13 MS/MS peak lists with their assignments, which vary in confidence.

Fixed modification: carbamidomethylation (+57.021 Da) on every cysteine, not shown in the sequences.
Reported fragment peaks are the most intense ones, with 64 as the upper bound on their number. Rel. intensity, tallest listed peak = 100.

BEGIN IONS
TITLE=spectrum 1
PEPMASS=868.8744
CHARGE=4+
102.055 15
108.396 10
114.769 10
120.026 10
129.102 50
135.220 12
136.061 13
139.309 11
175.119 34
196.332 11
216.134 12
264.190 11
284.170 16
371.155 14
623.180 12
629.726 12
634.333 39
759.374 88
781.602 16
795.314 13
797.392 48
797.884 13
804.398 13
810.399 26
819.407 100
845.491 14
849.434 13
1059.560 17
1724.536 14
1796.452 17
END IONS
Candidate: unknown

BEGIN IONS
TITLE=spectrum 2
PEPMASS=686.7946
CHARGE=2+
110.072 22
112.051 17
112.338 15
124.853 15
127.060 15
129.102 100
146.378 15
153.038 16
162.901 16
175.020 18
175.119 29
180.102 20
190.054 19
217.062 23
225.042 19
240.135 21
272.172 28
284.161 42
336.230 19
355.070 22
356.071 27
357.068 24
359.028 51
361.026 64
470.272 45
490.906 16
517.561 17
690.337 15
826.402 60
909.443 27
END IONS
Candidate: no reliable match

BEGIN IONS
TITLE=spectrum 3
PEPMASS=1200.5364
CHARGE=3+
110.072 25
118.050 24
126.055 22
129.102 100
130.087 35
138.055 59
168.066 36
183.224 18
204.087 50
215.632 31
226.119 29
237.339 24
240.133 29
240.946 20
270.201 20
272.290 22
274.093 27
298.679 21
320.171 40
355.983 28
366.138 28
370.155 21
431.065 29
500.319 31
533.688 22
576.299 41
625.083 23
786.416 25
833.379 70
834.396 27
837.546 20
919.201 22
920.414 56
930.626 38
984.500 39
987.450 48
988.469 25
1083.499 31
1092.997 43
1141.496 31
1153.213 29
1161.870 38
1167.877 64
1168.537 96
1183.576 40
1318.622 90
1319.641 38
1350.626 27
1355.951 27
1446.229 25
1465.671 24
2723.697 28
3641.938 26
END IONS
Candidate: unassigned

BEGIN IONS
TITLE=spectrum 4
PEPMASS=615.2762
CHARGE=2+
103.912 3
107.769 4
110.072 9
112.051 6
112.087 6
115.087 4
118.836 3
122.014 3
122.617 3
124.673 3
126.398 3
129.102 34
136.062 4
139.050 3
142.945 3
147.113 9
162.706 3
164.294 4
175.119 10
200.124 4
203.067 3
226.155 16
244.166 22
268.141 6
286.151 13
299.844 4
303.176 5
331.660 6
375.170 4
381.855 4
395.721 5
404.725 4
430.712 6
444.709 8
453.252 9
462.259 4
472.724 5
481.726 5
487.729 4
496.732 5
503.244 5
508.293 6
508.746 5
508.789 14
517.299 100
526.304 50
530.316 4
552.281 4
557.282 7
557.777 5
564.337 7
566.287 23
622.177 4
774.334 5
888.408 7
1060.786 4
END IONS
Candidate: not identified

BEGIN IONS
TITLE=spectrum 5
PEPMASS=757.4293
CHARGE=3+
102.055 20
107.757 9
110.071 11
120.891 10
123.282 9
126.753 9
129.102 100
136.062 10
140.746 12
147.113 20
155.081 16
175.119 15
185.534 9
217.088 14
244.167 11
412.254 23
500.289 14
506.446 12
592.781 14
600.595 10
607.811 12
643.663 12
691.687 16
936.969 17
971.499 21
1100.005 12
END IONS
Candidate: unidentified

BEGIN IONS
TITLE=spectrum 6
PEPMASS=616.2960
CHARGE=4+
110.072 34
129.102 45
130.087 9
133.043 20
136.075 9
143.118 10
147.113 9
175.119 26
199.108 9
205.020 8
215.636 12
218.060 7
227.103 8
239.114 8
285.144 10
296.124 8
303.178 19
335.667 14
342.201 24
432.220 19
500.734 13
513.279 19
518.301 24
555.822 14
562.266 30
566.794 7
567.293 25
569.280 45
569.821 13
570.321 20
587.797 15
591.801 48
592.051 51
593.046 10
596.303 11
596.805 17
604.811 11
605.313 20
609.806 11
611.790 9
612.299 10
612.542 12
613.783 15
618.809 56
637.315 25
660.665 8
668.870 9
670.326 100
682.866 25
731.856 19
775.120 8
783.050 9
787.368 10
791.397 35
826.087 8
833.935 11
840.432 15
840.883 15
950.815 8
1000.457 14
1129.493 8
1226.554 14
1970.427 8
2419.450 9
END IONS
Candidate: IRSTRS(+79.97)VENLPECGITHEQR
Confidence: 45%
Not ruled out: IRS(+79.97)TRSVENLPECGITHEQR 25%; IRST(+79.97)RSVENLPECGITHEQR 25%
The site of the modification is ambiguous.
Identified fragments (first sequence): 110.072 is immonium H, 133.043 is immonium C(cam), 175.119 is y1, 199.108 is int(PE-CO), 218.060 is int(CG), 227.103 is int(PE), 239.114 is int(TH), 285.144 is y4 2+, 303.178 is y2, 335.667 is y5 2+, 342.201 is b6-H3PO4 2+, 432.220 is y3, 500.734 is y8 2+, 513.279 is b9-H3PO4 2+, 562.266 is b9 2+, 569.280 is y4, 569.821 is b10-H3PO4 2+, 591.801 is precursor-H3PO4 4+, 592.051 is precursor-H3PO4 4+ M+1, 609.806 is b10-H2O 2+, 611.790 is precursor-H2O 4+, 613.783 is y10 2+, 618.809 is b10 2+, 670.326 is y5, 682.866 is b12-H3PO4 2+, 731.856 is b12 2+, 791.397 is b14-H3PO4 2+, 840.432 is y7, 1000.457 is y8, 1226.554 is y10

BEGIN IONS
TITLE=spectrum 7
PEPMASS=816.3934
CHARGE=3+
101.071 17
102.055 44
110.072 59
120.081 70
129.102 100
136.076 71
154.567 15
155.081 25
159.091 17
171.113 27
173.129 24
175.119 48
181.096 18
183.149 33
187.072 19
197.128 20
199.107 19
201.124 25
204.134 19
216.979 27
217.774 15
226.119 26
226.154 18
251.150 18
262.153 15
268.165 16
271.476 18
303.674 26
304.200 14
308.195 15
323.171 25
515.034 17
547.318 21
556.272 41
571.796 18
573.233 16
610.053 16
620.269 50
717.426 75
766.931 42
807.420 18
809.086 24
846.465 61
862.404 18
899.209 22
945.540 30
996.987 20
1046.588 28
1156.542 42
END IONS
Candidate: no reliable match

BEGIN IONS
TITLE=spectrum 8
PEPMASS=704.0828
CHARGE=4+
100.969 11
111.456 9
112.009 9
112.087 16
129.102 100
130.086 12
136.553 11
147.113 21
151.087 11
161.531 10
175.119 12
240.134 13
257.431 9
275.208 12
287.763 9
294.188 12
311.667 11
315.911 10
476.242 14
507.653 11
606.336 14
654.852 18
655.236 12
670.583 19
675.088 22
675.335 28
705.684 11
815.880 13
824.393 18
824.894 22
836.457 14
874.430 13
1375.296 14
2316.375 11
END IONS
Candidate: no peptide assigned

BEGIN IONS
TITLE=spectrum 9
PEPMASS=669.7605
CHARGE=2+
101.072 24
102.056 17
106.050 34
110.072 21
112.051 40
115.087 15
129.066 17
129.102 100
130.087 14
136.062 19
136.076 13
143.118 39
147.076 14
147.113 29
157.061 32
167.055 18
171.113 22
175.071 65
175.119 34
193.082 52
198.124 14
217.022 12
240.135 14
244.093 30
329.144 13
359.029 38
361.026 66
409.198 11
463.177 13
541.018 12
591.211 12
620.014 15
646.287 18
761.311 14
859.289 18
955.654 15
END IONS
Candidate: GLS(+79.97)ASTM(+15.99)DLSSSS
Confidence: 40%
Not ruled out: GLSAST(+79.97)M(+15.99)DLSSSS 35%; GLSAS(+79.97)TM(+15.99)DLSSSS 25%
The site of the modification is ambiguous.
Identified fragments (first sequence): 106.050 is y1, 143.118 is a2, 171.113 is b2, 175.071 is y2-H2O, 193.082 is y2, 240.135 is b3-H3PO4, 646.287 is b7-H3PO4, 761.311 is b8-H3PO4, 859.289 is b8

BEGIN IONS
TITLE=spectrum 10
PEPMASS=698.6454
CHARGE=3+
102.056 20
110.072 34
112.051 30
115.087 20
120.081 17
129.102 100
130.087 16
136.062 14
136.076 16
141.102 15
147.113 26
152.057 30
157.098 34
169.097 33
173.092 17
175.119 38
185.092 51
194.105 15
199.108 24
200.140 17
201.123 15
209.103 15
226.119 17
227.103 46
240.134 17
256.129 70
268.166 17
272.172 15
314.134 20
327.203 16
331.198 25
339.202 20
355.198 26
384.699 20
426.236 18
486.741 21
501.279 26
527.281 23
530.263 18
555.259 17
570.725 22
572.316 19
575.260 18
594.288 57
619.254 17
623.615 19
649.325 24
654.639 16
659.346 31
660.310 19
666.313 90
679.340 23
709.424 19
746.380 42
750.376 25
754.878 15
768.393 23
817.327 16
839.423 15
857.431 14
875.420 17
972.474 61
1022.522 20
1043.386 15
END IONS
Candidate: unidentified

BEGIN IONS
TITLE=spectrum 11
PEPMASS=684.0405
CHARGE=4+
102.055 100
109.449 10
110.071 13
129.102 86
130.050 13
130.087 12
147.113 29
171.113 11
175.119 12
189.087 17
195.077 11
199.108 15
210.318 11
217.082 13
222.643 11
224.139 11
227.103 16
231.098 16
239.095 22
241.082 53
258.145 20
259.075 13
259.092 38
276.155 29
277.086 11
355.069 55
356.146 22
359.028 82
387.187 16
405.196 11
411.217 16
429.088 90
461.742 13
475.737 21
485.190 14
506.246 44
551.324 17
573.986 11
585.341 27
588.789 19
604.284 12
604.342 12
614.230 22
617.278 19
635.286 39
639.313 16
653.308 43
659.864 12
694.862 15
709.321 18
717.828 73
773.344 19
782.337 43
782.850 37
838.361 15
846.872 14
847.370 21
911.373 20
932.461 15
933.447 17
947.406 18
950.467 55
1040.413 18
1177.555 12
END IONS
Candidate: no reliable match

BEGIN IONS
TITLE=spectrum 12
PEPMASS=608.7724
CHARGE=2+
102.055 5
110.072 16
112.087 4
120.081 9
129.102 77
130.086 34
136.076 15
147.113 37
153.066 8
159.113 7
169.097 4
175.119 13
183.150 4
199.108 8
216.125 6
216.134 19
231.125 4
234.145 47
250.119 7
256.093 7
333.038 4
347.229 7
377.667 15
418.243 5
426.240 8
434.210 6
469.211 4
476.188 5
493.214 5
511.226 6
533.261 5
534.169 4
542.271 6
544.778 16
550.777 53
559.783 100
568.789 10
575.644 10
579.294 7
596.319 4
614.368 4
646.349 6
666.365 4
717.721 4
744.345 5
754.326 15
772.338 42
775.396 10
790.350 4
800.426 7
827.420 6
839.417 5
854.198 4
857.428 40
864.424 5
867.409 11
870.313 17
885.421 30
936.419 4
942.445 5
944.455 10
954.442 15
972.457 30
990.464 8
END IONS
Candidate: KT(+79.97)RDECLSK
Confidence: 99%
Identified fragments: 102.055 is immonium E, 112.087 is immonium R-NH3, 129.102 is y1-H2O, 130.086 is y1-NH3, 147.113 is y1, 216.134 is y2-H2O, 234.145 is y2, 347.229 is y3, 559.783 is precursor-H3PO4 2+, 772.338 is b6-H3PO4, 870.313 is b6, 885.421 is b7-H3PO4, 972.457 is b8-H3PO4, 990.464 is y8-H3PO4

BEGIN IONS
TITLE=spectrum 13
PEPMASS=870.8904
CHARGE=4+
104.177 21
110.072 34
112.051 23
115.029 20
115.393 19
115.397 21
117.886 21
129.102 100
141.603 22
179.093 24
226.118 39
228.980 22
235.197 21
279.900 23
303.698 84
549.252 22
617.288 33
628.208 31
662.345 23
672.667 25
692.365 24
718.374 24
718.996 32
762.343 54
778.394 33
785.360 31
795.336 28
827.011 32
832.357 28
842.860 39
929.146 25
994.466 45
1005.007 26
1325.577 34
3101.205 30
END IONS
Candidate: unknown

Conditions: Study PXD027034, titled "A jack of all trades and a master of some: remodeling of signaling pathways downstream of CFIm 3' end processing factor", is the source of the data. The origin of the sample is Homo sapiens. Instrument = Q Exactive HF.